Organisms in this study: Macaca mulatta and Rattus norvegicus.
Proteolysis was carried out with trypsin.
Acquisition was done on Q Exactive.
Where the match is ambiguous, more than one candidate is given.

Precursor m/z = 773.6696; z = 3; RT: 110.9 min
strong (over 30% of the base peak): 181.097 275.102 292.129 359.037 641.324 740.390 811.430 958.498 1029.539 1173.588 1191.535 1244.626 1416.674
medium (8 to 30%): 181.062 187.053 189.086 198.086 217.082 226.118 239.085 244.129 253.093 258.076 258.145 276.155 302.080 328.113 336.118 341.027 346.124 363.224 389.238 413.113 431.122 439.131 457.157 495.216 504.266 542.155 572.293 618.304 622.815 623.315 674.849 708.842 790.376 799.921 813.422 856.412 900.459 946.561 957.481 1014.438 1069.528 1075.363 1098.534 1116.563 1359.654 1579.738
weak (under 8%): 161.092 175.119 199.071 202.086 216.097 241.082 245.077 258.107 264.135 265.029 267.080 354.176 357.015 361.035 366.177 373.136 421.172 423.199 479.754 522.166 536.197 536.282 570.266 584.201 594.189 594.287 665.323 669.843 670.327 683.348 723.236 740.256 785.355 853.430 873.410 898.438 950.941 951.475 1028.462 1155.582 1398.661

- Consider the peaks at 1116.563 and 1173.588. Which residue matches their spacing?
  The two peaks differ by 57.025; this matches glycine (G), residue mass 57.021.

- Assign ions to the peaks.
  641.32: y5
292.13: b2
958.50: y8
1173.59: y11
811.43: y7
740.39: y6
1029.54: y9
275.10: b2-NH3
1416.67: y14
1244.63: y12
504.27: y4
1116.56: y10
389.24: y3
336.12: YGD internal
708.84: y14(2+)
328.11: EDT-H2O internal
623.32: y5-H2O
1359.65: y13
189.09: DT-CO internal
1579.74: y15
495.22: HDLE internal
346.12: EDT internal
276.16: y2
198.09: AGS-H2O internal
258.15: y2-H2O
1014.44: y19(2+)
790.38: y15(2+)
239.09: CY-CO internal
439.13: CYGD internal
622.82: y12(2+)
1075.36: b9
217.08: DT internal
253.09: HD internal
199.07: DT-H2O internal
740.26: b6
1155.58: y11-H2O
421.17: b3
264.14: a2
536.20: b4
423.20: AVHD internal
373.14: QED internal
258.11: QE internal
479.75: y8(2+)
1398.66: y14-H2O
366.18: HDL internal
267.08: CY internal
216.10: AGS internal
245.08: ED internal

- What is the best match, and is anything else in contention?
  #1 YQEDTCYGDAGSAFAVHDLEK [99%]

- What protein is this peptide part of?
  Peptidase S1 domain-containing protein (EGK_12957, G7NQN4, Macaca mulatta), residues 327 to 347 (shared; other genes: 3).